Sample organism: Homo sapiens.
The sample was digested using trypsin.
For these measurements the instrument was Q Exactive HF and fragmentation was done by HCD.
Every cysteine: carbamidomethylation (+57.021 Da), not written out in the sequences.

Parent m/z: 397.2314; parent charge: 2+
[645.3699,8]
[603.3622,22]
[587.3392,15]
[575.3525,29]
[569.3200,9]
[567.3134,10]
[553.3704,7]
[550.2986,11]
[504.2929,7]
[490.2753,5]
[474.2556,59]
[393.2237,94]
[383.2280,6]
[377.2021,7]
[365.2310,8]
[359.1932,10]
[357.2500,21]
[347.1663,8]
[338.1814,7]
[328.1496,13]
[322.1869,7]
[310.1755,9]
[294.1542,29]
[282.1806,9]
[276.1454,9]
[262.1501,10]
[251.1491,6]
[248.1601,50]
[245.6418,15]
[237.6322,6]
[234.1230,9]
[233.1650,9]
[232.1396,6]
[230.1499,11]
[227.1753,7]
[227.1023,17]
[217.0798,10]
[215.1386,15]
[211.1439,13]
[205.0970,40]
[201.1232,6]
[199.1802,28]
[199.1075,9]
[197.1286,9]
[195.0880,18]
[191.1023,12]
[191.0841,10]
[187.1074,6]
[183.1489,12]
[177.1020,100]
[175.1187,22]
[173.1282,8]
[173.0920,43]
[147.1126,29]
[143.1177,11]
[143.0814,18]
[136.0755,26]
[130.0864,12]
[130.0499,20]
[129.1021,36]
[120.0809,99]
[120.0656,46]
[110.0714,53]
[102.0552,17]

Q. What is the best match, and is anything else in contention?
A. HGVVPLAT
Probability: 99%
Alternatives: -

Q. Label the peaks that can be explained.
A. [(393.2237, "b(4)"), (110.0714, "immonium H"), (120.0656, "y(1)"), (173.0920, "y(2)-H2O"), (294.1542, "b(3)"), (603.3622, "b(6)"), (195.0880, "b(2)"), (102.0552, "y(1)-H2O"), (245.6418, "b(5)++"), (191.1023, "y(2)"), (282.1806, "int. PLA"), (276.1454, "b(3)-H2O"), (365.2310, "a(4)"), (383.2280, "y(4)-H2O"), (490.2753, "b(5)")]

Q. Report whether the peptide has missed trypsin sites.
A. Missed sites: 0.